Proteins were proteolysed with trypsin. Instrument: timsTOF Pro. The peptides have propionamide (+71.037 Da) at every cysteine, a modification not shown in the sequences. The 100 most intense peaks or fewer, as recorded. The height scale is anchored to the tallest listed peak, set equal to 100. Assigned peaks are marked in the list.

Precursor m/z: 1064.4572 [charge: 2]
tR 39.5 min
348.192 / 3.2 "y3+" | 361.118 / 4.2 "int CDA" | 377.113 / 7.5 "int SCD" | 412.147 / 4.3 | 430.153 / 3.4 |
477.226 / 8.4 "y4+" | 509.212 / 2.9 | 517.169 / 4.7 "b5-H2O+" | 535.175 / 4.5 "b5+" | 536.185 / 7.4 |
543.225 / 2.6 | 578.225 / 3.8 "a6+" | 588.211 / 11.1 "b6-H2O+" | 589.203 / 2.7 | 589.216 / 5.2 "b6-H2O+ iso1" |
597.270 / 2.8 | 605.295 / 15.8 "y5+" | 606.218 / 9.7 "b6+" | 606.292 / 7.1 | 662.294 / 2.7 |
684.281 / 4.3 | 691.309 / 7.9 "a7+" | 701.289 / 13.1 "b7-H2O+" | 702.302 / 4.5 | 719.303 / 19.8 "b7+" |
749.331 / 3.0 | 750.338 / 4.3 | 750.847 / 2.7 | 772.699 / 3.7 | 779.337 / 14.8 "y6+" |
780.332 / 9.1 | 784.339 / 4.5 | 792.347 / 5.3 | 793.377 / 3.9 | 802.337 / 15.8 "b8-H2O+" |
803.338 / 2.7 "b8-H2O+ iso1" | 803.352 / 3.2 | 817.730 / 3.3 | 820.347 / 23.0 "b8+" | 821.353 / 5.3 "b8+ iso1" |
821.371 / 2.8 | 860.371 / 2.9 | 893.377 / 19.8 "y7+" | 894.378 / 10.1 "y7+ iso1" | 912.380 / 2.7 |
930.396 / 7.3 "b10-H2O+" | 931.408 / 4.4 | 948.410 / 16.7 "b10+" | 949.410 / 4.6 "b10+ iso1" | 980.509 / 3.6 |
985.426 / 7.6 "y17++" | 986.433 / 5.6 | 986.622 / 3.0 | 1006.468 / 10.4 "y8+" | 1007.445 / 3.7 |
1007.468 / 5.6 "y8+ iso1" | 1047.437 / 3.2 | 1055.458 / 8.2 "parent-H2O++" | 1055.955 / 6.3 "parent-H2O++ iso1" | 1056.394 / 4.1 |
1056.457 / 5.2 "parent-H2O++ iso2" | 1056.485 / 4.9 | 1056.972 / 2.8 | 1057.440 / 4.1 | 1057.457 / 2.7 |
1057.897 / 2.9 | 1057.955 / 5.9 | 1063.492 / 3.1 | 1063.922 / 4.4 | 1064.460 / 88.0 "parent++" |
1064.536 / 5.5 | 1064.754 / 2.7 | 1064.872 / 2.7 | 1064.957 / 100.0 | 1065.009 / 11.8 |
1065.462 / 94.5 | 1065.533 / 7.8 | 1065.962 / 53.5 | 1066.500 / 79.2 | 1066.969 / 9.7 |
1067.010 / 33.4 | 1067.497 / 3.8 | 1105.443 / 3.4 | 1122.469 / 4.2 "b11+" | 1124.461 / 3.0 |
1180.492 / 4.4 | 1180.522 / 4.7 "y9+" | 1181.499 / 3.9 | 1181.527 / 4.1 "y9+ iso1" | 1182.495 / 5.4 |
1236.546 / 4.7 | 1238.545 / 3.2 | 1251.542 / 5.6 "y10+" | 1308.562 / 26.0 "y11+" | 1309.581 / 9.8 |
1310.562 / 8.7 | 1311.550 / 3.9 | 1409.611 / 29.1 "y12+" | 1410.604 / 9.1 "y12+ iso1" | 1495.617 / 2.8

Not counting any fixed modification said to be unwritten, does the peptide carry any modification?
No reportable modification.

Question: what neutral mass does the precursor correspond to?
2126.900 Da = 2 × (m/z − 1.00728).

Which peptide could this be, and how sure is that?
SASCDALTGACLNCQENSK
ID confidence: confident
Also possible: none